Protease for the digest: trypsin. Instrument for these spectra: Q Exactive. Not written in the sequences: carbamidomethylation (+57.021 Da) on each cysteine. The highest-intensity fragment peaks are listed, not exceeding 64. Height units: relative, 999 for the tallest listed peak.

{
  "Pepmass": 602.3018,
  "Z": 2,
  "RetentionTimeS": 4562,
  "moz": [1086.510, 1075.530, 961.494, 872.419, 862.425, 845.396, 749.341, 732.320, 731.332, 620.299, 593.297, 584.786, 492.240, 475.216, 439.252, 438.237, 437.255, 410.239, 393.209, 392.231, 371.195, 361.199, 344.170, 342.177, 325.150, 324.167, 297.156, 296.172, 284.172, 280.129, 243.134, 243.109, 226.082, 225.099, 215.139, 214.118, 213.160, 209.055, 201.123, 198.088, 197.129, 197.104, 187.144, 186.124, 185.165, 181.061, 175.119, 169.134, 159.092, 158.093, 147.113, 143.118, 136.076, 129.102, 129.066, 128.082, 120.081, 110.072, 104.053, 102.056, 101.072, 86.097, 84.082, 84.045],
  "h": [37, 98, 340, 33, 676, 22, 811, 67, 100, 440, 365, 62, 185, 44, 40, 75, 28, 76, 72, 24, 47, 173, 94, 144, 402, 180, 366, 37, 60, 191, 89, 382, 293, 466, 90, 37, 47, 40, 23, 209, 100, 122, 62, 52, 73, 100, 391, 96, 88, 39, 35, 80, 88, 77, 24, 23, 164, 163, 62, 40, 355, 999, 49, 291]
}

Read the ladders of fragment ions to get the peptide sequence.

At charge 2+, a precursor m/z of 602.3018 gives a neutral mass of 1202.589 Da.

y series, read from the C-terminus, beginning at water plus a proton (19.018):
y1 175.119: +156.101 = R
y2 361.199: +186.080 = W
y3 492.240: +131.041 = M
y4 620.299: +128.059 = Q
y5 749.341: +129.042 = E
y6 862.425: +113.084 = L/I
y7 961.494: +99.069 = V
y8 1075.530: +114.036 = N
Subtracting the last y ion from MH+: 128.07 = Q

Here is the b series, read from the N-terminus and starting from a proton (1.007):
b2 243.109: +242.102 = perhaps N + Q (order unknown)
b3 342.177: +99.068 = V

We match the spectrum to QNVLEQMWR, calculated mass 1202.587 Da. Caveat: nothing in these steps tells L from I.

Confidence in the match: 0.99
Matched peaks:
y1 175.119
y2 361.199
y3 492.240
y4 620.299
y5 749.341
y6 862.425
y7 961.494
y8 1075.530
b2 243.109
b3 342.177
y1-NH3 158.093
y2-NH3 344.170
y3-NH3 475.216
y5-H2O 731.332
y5-NH3 732.320
y6-NH3 845.396
b2-H2O 225.099
b2-NH3 226.082
b3-H2O 324.167
b3-NH3 325.150
b4-H2O 437.255
b4-NH3 438.237
a1 101.072
p-H2O(2+) 593.297
int. VL-CO 185.165
int. NV-CO 186.124
int. VL 213.160
int. NV 214.118
int. LE-CO 215.139
int. LE 243.134
int. LEQ 371.195
imm(E-H2O) 84.045
imm(L/I) 86.097
imm(E) 102.056
imm(M) 104.053
imm(W) 159.092